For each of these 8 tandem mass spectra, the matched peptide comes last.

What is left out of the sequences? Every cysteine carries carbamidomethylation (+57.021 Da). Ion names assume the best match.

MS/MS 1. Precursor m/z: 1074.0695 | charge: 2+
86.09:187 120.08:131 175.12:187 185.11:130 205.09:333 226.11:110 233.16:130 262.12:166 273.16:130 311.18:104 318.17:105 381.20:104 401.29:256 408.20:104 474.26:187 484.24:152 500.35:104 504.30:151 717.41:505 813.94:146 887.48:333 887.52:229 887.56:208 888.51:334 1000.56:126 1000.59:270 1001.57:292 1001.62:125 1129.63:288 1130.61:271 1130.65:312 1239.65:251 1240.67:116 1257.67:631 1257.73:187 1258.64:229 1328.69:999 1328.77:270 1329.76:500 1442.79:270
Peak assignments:
y6	717.41
b2	205.09
y10	1129.63
y9	1000.59
y3	401.29
y8	887.52
immonium L/I	86.09
y1	175.12
immonium F	120.08
y11-17	1240.67
y4	500.35
Likeliest peptide: GFLFGPSLAQELGLGCVLIR, 90%
Mass error: -17.0 ppm
From protein: Adenine phosphoribosyltransferase (APRT, P07741)
Order not fixed by the main ion series: G1-F2, L3-Q10, G13-L14, G15-C16

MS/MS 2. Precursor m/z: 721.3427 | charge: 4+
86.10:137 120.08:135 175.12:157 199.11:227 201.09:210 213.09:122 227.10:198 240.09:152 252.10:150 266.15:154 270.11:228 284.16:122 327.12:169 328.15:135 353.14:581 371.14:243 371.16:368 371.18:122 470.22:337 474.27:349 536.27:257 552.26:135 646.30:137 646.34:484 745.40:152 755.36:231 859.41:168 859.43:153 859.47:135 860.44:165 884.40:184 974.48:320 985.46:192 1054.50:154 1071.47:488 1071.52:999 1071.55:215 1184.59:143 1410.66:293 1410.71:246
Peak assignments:
y9	1071.52
y5	646.34
b4-18	371.16
b5-18	470.22
y8	974.48
y9(2+)	536.27
y12	1410.71
b3-18	270.11
internal TP	199.11
b2	201.09
internal PE	227.10
y18(2+)	985.46
y7 isotope	860.44
y1	175.12
y9-17	1054.50
y7	859.43
y6	745.40
y10	1184.59
immonium L/I	86.10
internal ETP	328.15
internal PD	213.09
Likeliest peptide: [Acetyl]-ASSTVPVSAAGSANETPEIPDNVGDWLR, 90%
Mass error: -10.8 ppm
From protein: Mitochondrial import receptor subunit TOM6 homolog (TOMM6, Q96B49)
Order not fixed by the main ion series: A1-S2, S3-A10, G11-T16, P17-E18, G24-L27

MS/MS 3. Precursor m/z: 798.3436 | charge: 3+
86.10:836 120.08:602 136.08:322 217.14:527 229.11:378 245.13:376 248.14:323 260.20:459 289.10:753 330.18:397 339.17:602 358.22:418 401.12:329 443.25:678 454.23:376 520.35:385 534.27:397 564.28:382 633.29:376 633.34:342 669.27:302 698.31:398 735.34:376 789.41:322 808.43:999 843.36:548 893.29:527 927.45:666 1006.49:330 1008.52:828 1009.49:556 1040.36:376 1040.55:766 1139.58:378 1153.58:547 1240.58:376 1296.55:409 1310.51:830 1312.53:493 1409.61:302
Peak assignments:
y6	808.43
immonium L/I	86.10
y8	1008.52
immonium F	120.08
b8	893.29
y2	260.20
y4	520.35
y9	1139.58
b9	1040.36
Likeliest peptide: GFDDNNDDFLTMAECQFIIK, 90%
Mass error: -10.9 ppm
From protein: Anoctamin-10 (ANO10, Q9NW15)
Order not fixed by the main ion series: G1-D8, L10-T11, A13-E14, C15-Q16, F17-I18, I19-K20

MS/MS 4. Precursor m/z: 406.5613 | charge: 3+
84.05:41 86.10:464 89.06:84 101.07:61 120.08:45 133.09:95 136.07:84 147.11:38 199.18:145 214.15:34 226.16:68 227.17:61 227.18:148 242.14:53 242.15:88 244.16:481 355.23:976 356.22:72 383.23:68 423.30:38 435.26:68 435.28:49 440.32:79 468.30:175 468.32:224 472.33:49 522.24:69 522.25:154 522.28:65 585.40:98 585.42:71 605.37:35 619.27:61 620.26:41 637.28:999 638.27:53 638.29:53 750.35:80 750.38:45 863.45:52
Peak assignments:
y5	637.28
b3	355.23
y2	244.16
immonium L/I	86.10
b4	468.32
y4	522.25
b2	227.18
a2	199.18
immonium Y	136.07
a4	440.32
immonium Q	101.07
y5-18	619.27
y7	863.45
y5-17	620.26
y1	147.11
Likeliest peptide: IIQLLDDYPK, 99%
Mass error: -6.8 ppm
Order not fixed by the main ion series: D7-Y8

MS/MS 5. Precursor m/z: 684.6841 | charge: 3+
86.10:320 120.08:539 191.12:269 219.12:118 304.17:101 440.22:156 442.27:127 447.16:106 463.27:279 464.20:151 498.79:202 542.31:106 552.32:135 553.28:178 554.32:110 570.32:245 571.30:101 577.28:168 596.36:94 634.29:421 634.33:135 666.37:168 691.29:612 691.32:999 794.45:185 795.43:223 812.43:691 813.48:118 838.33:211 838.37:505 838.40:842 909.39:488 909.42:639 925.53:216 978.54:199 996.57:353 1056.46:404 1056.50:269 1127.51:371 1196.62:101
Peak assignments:
y6	691.32
y7	838.40
y8	909.42
y5	634.29
b10	996.57
y9	1056.50
b6	570.32
b8-17	795.43
b9	925.53
b8-18	794.45
y4	577.28
b7-17	666.37
b5-17	440.22
y3	464.20
b6-18	552.32
y3-17	447.16
Likeliest peptide: QLASGLLELAFAFGGLCER, 99%
Mass error: -10.0 ppm
From protein: DNA-dependent protein kinase catalytic subunit (PRKDC, P78527)
Order not fixed by the main ion series: Q1-L6, L7-L9, C17-R19

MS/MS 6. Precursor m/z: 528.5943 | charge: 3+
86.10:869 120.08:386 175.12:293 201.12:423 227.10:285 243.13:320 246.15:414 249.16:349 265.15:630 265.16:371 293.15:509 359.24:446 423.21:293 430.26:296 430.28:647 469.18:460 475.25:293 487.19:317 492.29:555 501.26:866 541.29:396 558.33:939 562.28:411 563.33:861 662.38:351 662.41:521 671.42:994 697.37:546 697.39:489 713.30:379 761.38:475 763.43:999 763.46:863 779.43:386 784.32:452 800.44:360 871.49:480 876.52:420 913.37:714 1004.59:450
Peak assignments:
y6	671.42
y5	558.33
immonium L/I	86.10
b9	913.37
y4	430.28
y8	871.49
b5-18	469.18
b8	784.32
y3	359.24
y2	246.15
b7	713.30
b5	487.19
y1	175.12
Likeliest peptide: CAGPTPEAELQALAR, 99%
Mass error: -10.3 ppm
From protein: Ribosome biogenesis regulatory protein homolog (RRS1, Q15050)
Order not fixed by the main ion series: C1-T5, P6-E7

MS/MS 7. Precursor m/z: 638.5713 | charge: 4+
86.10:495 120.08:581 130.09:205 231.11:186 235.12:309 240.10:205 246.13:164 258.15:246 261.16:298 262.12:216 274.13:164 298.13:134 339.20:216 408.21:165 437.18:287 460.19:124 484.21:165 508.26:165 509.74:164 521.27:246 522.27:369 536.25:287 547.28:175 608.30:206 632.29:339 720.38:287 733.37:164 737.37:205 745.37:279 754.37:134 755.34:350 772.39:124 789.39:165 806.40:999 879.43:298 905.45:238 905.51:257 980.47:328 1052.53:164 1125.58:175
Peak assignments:
y7	806.40
immonium F	120.08
y4	522.27
b7	755.34
y2	261.16
b3	339.20
b6-18	608.30
y1-17	130.09
y7-17	789.39
y9	1052.53
Likeliest peptide: [Gln->pyro-Glu]-QKVEGTEPTTAFNLFVGNLNFNK, 90%
Mass error: -7.6 ppm
From protein: Nucleolin (NCL, P19338)
Order not fixed by the main ion series: Q1-V3, E4-E7, P8-L14, F15-V16, G17-L19, N20-F21, N22-K23

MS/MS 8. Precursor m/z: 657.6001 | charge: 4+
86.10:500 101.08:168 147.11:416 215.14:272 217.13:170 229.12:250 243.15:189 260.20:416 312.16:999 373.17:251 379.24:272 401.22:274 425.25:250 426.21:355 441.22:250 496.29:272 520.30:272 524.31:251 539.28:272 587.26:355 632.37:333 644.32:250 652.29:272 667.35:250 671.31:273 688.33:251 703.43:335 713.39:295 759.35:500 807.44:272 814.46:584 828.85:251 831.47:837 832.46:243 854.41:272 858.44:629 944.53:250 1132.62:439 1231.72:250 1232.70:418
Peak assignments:
b3-18	312.16
y7	831.47
b8	858.44
y7-17	814.46
b7	759.35
y10	1132.62
y1	147.11
y2	260.20
b5	587.26
y5	632.37
y11	1231.72
Likeliest peptide: EISQETAVNPVDIVSTLQALQMLK, 90%
Mass error: -6.6 ppm
From protein: Histone acetyltransferase KAT7 (KAT7, O95251)
Order not fixed by the main ion series: E1-E5, T6-A7, N9-I13, S15-L17, Q18-A19, L20-M22

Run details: The sample under study is from Homo sapiens. Enzyme: trypsin. These spectra were measured on TripleTOF 5600.